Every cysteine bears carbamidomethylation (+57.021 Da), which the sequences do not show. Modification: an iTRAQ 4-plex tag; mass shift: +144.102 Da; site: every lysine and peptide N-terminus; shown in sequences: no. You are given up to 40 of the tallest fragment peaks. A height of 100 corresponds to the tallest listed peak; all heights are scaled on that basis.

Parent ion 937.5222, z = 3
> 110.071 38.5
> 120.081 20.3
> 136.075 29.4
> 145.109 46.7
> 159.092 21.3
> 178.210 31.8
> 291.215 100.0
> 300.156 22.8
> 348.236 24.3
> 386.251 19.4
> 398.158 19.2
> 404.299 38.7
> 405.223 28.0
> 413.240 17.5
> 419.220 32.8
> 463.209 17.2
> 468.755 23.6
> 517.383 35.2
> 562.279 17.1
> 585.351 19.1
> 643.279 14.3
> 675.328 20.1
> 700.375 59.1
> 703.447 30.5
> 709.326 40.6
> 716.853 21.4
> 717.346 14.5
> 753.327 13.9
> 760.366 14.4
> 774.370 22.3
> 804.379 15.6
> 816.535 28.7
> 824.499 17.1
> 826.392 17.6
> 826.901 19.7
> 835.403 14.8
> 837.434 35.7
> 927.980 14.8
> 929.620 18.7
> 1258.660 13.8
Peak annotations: 110.071 Imm-H, 145.109 intact tag, 291.215 y1, 300.156 int. IGE, 386.251 b3, 404.299 y2, 413.240 int. IIGE, 419.220 b7^2, 468.755 b8^2, 517.383 y3, 585.351 b5, 675.328 b13-H2O^2, 700.375 b6, 703.447 y5, 816.535 y6, 826.392 b16-H2O^2, 826.901 b16-H2O^2+i, 835.403 b16^2, 837.434 b7, 929.620 y7
Sequence: VAAAQDHVTGDGTTSNVLIIGELLK (99%)
Formula: C117[13C]6H208N32[15N]2O40 | Monoisotopic mass: 2809.5429 Da | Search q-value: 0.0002 | Stretches of unproven order: V1-A3, A4-Q5, T9-N16, V17-L18, G21-E22

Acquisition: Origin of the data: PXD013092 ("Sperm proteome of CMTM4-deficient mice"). The sample was prepared from Mus musculus. Protein cleavage by trypsin. The instrument in this experiment was Q Exactive.